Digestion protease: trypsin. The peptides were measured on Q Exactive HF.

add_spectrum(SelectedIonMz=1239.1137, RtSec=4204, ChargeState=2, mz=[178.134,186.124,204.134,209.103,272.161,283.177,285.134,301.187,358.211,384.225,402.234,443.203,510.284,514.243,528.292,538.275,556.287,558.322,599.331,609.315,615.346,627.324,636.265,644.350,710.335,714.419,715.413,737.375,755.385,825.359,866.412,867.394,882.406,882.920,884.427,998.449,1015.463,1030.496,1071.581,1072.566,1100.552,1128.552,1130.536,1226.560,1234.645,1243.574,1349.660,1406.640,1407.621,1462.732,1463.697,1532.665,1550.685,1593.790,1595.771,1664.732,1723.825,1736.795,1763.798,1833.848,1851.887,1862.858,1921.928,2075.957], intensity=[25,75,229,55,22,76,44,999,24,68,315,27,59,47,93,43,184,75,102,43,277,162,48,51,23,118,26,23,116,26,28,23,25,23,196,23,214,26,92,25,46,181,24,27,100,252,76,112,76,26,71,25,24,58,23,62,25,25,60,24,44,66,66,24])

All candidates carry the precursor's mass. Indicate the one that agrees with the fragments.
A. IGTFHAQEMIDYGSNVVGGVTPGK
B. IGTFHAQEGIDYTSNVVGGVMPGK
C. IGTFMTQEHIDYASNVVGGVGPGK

A = IGTFHAQEMIDYGSNVVGGVTPGK. How many b and y ions match? 27 for A, 10 for B and 4 for C.

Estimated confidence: confident, 99%
Peak assignments: {"y(2)-H2O": 186.12, "y(2)": 204.13, "HA internal": 209.10, "b(3)": 272.16, "y(3)-H2O": 283.18, "FH internal": 285.13, "y(3)": 301.19, "y(4)-H2O": 384.23, "y(4)": 402.23, "GTFH internal": 443.20, "a(5)": 528.29, "b(5)-H2O": 538.28, "b(5)": 556.29, "y(6)": 558.32, "a(6)": 599.33, "b(6)-H2O": 609.32, "y(7)": 615.35, "b(6)": 627.32, "y(8)": 714.42, "b(7)-H2O": 737.38, "b(7)": 755.39, "b(8)-H2O": 866.41, "b(8)-NH3": 867.39, "b(16)^2": 882.41, "b(8)": 884.43, "b(9)-NH3": 998.45, "b(9)": 1015.46, "y(12)": 1071.58, "a(10)": 1100.55, "b(10)": 1128.55, "b(11)-NH3": 1226.56, "y(13)": 1234.65, "b(11)": 1243.57, "y(14)": 1349.66, "b(12)": 1406.64, "y(15)": 1462.73, "b(14)-H2O": 1532.67, "b(14)": 1550.69, "y(16)": 1593.79, "b(15)": 1664.73, "b(16)": 1763.80, "y(18)-NH3": 1833.85, "b(17)": 1862.86, "y(19)": 1921.93, "b(20)": 2075.96}